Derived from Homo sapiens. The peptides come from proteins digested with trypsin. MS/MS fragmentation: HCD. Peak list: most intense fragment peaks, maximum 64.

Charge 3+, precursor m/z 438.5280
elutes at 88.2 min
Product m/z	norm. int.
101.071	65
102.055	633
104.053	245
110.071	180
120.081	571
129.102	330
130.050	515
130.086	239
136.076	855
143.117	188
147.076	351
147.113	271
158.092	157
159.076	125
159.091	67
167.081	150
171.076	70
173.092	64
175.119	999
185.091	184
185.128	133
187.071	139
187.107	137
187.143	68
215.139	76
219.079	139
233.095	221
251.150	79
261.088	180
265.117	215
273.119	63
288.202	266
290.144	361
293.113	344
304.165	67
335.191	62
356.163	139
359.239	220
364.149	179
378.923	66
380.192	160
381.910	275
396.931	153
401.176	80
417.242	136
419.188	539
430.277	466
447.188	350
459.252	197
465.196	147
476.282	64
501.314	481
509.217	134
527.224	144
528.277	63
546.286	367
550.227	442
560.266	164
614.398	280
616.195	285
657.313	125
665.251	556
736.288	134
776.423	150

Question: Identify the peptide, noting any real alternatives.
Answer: YEATIADMEDR, probability 0.99

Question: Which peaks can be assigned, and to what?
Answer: imm(E) (102.055), imm(M) (104.053), imm(Y) (136.076), y1-NH3 (158.092), y1 (175.119), a2 (265.117), y2-NH3 (273.119), y2 (290.144), b2 (293.113), b3 (364.149), y3-H2O (401.176), y3 (419.188), b4-H2O (447.188), b4 (465.196), y4 (550.227), b5-H2O (560.266), y5 (665.251), y6 (736.288)
Probably mixed in: EHLM[Oxidation]LEEELR/3 at m/z 438.88, with y2 (288.202), b3 (380.192), y3 (417.242), b4 (527.224), y4 (546.286)